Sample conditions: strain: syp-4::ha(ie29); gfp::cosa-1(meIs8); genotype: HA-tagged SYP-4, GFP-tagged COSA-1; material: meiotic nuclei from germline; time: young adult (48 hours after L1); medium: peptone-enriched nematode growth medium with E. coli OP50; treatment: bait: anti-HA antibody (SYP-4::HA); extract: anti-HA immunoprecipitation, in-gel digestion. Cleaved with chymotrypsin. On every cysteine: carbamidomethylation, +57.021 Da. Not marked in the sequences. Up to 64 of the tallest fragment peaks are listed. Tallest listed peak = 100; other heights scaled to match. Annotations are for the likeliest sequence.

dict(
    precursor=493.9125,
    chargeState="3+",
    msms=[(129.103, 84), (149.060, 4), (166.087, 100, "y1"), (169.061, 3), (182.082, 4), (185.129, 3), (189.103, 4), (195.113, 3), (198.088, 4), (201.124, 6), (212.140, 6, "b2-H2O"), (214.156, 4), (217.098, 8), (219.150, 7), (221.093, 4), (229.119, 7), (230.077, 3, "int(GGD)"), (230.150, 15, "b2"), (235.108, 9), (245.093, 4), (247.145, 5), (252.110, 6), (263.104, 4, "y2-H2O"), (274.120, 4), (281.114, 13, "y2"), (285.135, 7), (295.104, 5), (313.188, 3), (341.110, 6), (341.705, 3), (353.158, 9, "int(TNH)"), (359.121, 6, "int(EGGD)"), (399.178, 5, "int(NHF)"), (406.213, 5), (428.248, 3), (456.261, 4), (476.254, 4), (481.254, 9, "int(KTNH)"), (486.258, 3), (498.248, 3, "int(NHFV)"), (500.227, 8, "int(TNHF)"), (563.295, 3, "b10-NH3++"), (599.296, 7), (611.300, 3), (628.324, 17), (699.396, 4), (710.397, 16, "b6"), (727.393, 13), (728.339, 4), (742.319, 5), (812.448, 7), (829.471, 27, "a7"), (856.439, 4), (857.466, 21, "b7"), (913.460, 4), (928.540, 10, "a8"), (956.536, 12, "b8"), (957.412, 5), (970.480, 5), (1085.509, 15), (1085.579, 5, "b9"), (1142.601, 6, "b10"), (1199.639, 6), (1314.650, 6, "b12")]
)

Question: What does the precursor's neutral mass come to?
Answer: It is 1478.716 Da, since (m/z − 1.00728) × 3 gives that value.

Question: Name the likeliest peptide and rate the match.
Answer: TKKTNHFVEGGDF [almost certain, 98%]

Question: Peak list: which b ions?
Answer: b2, b6, b7, b8, b9, b10 and b12.

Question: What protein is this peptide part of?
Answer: Large ribosomal subunit protein uL30 (rpl-7, O01802), residues 217 to 229.

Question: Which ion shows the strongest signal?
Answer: m/z 166.087 is assigned as y1, that is, the last residue (F), charge 1+.